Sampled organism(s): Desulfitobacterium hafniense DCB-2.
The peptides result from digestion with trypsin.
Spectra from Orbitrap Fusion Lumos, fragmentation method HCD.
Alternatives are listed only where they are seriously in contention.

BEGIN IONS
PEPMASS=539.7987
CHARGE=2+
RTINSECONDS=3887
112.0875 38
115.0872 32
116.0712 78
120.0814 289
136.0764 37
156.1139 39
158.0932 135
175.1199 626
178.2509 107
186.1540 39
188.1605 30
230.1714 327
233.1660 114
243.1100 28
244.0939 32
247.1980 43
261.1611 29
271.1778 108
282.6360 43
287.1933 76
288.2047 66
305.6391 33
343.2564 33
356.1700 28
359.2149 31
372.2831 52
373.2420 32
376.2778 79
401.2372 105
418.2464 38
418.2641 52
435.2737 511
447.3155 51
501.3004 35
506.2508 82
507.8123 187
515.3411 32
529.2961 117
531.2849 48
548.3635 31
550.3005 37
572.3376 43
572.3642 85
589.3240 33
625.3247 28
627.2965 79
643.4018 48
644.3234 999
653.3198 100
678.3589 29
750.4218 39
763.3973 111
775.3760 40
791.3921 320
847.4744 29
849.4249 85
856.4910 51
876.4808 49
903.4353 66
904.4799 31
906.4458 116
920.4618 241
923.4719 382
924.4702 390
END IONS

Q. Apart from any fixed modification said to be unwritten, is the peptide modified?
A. Yes, it is modified: a TMT 6/10/11-plex tag on the N-terminus.

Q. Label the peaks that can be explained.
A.
| m/z | ion |
|---|---|
| 175.1199 | y1 +R |
| 288.2047 | y2 +L |
| 435.2737 | y3 +F |
| 550.3005 | y4 +D |
| 678.3589 | y5 +Q |
| 287.1933 | b1 +[+229.1629]-G |
| 401.2372 | b2 +N |
| 529.2961 | b3 +Q |
| 644.3234 | b4 +D |
| 791.3921 | b5 +F |
| 904.4799 | b6 +L |
| 158.0932 | y1-17 |
| 271.1778 | y2-17 |
| 418.2464 | y3-17 |
| 775.3760 | y6-17 |
| 627.2965 | b4-17 |
| 373.2420 | a2 |
| 501.3004 | a3 |
| 763.3973 | a5 |
| 876.4808 | a6 |
| 531.2849 | precursor-17^2 |
| 233.1660 | int(FL-28) |
| 243.1100 | int(NQ) |
| 244.0939 | int(QD) |
| 261.1611 | int(FL) |
| 112.0875 | immonium R-17 |
| 120.0814 | immonium F |
| 230.1714 | tag ion |

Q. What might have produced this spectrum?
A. [+229.1629]-GNQDFLR
Probability: 0.99

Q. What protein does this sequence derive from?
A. Sigma54 specific transcriptional regulator, Fis family (Dhaf_0306, B8G0V4), residues 109 to 115.